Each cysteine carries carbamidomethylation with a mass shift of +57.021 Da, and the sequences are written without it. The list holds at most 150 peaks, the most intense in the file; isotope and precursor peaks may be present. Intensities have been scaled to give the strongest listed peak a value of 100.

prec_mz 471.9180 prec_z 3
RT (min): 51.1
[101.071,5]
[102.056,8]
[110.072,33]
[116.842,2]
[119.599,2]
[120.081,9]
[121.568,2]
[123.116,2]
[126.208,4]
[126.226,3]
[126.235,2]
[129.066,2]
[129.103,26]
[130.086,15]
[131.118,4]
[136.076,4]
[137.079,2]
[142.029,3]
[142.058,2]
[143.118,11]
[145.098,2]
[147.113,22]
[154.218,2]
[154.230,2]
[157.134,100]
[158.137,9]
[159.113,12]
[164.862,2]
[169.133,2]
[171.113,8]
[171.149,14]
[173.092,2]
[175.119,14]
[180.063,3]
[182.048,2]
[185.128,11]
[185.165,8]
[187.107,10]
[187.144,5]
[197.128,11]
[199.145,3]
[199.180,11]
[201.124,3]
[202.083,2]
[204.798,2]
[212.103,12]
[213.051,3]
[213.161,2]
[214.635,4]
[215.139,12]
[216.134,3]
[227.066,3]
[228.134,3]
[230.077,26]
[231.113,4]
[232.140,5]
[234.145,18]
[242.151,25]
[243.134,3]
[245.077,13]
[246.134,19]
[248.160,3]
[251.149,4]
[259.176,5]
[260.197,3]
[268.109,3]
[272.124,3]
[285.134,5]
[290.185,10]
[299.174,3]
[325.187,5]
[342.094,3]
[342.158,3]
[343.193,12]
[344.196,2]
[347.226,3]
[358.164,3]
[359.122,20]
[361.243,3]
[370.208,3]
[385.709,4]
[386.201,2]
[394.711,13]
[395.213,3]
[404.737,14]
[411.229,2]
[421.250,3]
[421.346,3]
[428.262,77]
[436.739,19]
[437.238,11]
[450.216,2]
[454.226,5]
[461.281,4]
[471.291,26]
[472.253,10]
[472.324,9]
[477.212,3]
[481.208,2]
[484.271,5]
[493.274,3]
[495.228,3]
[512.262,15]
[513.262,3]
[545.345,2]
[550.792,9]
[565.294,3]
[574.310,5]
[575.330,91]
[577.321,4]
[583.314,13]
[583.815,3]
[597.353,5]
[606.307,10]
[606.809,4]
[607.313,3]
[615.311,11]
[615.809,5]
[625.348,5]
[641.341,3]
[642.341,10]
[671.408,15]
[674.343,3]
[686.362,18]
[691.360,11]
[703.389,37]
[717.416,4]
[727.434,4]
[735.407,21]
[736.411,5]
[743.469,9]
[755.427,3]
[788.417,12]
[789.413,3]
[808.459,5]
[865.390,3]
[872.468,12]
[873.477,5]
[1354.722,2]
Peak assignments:
m/z 102.056: immonium E
m/z 110.072: immonium H
m/z 129.103: y1-18
m/z 130.086: y1-17
m/z 147.113: y1
m/z 157.134: a2
m/z 158.137: a2 isotope
m/z 185.128: b2
m/z 201.124: y4-17^2+
m/z 216.134: y2-18
m/z 234.145: y2
m/z 347.226: y3
m/z 358.164: internal IED
m/z 404.737: y8-64^2+
m/z 436.739: y8^2+
m/z 437.238: y8^2+ isotope
m/z 461.281: y9-64^2+
m/z 484.271: y9-18^2+
m/z 493.274: y9^2+
m/z 550.792: y10^2+
m/z 565.294: y5
m/z 583.314: y11-64^2+
m/z 583.815: y11-64^2+ isotope
m/z 606.307: y11-18^2+
m/z 606.809: y11-18^2+ isotope
m/z 607.313: y11-18^2+ 2nd isotope
m/z 615.311: y11^2+
m/z 615.809: y11^2+ isotope
m/z 671.408: y7-64
m/z 735.407: y7
m/z 736.411: y7 isotope
m/z 872.468: y8
m/z 873.477: y8 isotope
Best match: AIEDIHGLM(ox)ALSK
Match probability: 0.99
Modified residues: oxidation on M9 | Chemical formula: C61H104N16O20S | Error: -0.8 ppm | Matched intensity: 34% | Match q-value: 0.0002 | Protein match: Eukaryotic translation initiation factor 3 subunit A (eIF3a, Q9VN25) | Position in protein: 256-268 | Protein's organism: Drosophila melanogaster | Observed mass: 1412.732 Da | Residues the ladder does not order: A1-I2, G7-L8, M9-A10

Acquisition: Organism(s): Drosophila melanogaster. Sample conditions: material: flight muscle. Cleavage enzyme: trypsin. Mass spectrometer Q Exactive HF, fragmentation HCD.